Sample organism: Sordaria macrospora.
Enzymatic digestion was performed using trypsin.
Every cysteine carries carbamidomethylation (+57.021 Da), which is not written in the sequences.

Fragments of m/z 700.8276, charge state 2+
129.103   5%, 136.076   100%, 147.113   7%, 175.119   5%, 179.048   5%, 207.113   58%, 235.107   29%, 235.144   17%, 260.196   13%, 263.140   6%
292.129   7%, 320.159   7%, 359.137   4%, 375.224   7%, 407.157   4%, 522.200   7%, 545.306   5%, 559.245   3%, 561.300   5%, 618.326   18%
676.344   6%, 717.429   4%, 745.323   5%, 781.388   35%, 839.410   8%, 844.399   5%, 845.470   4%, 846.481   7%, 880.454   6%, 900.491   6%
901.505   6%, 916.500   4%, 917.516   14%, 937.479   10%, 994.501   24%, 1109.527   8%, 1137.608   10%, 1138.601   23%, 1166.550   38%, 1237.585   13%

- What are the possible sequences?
  - YAGDGGVYGWDLK	high, 99%

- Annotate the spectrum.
  y1-H2O 129.103
immonium Y 136.076
y1 147.113
a2 207.113
b2 235.107
int VY-CO 235.144
y2 260.196
int VY 263.140
b3 292.129
int GVY 320.159
int GWD 359.137
y3 375.224
b4 407.157
int YGWD 522.200
y4 561.300
y5 618.326
y6 781.388
y7 880.454
y8 937.479
y9 994.501
y10 1109.527
y11 1166.550
y12 1237.585
Likely co-fragmented peptide: TGREDWVTTSEYMAAVER, 3+, precursor 700.99. Ions: y1 175.119, y5 545.306, b5 559.245, y6 676.344, b6 745.323, y7 839.410, b7 844.399